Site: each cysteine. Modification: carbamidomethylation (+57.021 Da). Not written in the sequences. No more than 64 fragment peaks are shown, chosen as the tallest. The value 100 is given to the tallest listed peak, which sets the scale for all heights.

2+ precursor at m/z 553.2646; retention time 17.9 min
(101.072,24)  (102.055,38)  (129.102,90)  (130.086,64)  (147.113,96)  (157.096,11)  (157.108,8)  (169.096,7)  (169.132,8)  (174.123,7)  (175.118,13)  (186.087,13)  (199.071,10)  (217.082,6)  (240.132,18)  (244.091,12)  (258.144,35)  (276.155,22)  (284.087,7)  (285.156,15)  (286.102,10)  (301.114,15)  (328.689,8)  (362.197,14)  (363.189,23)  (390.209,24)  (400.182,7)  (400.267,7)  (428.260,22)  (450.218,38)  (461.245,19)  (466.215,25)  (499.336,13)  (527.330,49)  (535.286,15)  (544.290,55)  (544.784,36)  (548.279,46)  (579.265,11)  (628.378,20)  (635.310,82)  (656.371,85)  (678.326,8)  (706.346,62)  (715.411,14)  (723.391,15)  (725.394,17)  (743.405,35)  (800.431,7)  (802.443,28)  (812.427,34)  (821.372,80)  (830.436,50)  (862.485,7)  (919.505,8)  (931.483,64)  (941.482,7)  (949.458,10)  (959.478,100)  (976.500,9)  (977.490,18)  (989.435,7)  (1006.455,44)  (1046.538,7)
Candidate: VGQDASSAGSAR
Confidence: very strong, 99%
Not ruled out: n/a
Chemical formula: C42H72N16O19; Error: -1.2 ppm; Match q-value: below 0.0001; Protein's organism: Mus musculus; Neutral mass: 1104.515 Da; Order taken from the database: G9-A11
Assignments: 175.12 (y1); 390.21 (y4); 461.25 (y5); 548.28 (y6); 635.31 (y7); 706.35 (y8); 821.37 (y9); 1006.46 (y11); 157.10 (b2); 285.16 (b3); 400.18 (b4); 157.11 (y1-H2O); 466.22 (y10-H2O(2+)); 989.44 (y11-NH3); 129.10 (a2); 301.11 (GQD internal); 101.07 (immonium Q)
Probably co-isolated: RATVVESSEK, charge 2, m/z 553.30; its peaks: 147.11 (y1); 276.16 (y2); 363.19 (y3); 428.26 (b4); 450.22 (y4); 527.33 (b5); 579.27 (y5); 656.37 (b6); 678.33 (y6); 743.41 (b7); 830.44 (b8); 959.48 (b9)

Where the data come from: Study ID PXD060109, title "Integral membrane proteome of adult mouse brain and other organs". The biological material was derived from Mus musculus. Sample conditions: genotype: wild type; material: forebrain; extract: integral membrane fraction (carbonate-extracted); time: adult. The peptides result from digestion with trypsin.